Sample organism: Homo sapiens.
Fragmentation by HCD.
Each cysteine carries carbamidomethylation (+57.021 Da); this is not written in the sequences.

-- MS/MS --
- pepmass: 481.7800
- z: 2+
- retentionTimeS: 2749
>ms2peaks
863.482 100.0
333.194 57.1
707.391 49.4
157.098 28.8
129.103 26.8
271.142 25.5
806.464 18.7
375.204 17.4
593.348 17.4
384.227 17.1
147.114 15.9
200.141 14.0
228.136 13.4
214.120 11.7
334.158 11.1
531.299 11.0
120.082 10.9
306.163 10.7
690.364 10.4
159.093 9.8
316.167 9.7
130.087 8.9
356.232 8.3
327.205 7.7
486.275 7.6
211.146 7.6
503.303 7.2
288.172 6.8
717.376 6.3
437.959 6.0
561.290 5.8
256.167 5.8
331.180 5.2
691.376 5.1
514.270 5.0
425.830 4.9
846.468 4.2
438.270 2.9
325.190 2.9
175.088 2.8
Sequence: VGVNIFWK
Match probability: 99%
Modifications: none | Theoretical neutral mass: 961.5385 Da | Precursor error: +7.2 ppm | Protein's organism: Homo sapiens | Observed mass: 961.545 Da | Stretches of unproven order: I5-F6
Peak annotations:
120.082  imm F
129.103  a2
130.087  y1-NH3
147.114  y1
157.098  b2
159.093  imm W
200.141  int NI-CO
214.120  int VN
228.136  int NI
256.167  b3
271.142  int GVN
306.163  int FW-CO
316.167  y2-NH3
327.205  int VNI
333.194  y2
334.158  int FW
375.204  int NIF
384.227  int GVNI
593.348  y4
690.364  y5-NH3
707.391  y5
806.464  y6
863.482  y7